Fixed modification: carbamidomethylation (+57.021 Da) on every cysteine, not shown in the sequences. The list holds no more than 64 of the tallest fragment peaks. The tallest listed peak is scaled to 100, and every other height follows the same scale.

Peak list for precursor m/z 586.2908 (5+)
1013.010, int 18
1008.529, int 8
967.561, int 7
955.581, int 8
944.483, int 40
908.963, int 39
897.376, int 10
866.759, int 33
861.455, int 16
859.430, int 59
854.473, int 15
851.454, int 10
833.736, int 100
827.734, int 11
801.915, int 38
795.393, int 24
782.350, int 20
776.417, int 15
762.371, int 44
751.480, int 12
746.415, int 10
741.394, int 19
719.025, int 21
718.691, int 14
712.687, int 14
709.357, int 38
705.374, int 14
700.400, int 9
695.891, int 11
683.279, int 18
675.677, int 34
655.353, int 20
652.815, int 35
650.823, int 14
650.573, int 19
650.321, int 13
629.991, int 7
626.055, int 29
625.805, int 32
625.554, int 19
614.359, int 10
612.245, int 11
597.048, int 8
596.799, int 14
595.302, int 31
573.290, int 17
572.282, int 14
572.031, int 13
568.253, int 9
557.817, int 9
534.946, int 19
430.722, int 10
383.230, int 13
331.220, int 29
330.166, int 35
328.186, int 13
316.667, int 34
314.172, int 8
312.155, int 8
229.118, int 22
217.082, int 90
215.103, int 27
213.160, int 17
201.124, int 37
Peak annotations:
  331.220 y2
  316.667 y4^2+
  430.722 y6^2+
  595.302 y9^2+
  652.815 y10^2+
  709.357 y11^2+
  801.915 y13^2+
  534.946 y13^3+
  859.430 y14^2+
  573.290 y14^3+
  908.963 y15^2+
  944.483 y16^2+
  629.991 y16^3+
  1013.010 y17^2+
  675.677 y17^3+
  718.691 y18^3+
  762.371 y19^3+
  795.393 y20^3+
  833.736 y21^3+
  866.759 y22^3+
  217.082 b2
  330.166 b3
  312.155 b3-H2O
  201.124 internal SI
  213.160 internal LV
  215.103 internal VD
  229.118 internal DL
  314.172 internal VDV
  328.186 internal DLV
  719.025 y18^3+ iso1
Sequence: TDLVDVMEHAVN(deam)GKLDSIELDWDRR, 99%
Modified residues: deamidation on N12 | Precursor mass error: +1.5 ppm | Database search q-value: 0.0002 | Taxon: Cupriavidus necator

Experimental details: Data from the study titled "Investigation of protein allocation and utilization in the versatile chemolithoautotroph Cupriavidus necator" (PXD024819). The sample was taken from Cupriavidus necator H16. Conditions of this sample: strain: H16 (DSM 428); genome: GCA_000009285.2; material: whole cells; setting: chemostat steady state; medium: minimal medium, ammonium limitation (fructose carbon source); dilution rate: 0.25 per hour. The digest was prepared with trypsin. Peptides were fragmented with HCD and the spectra were recorded on Q Exactive HF.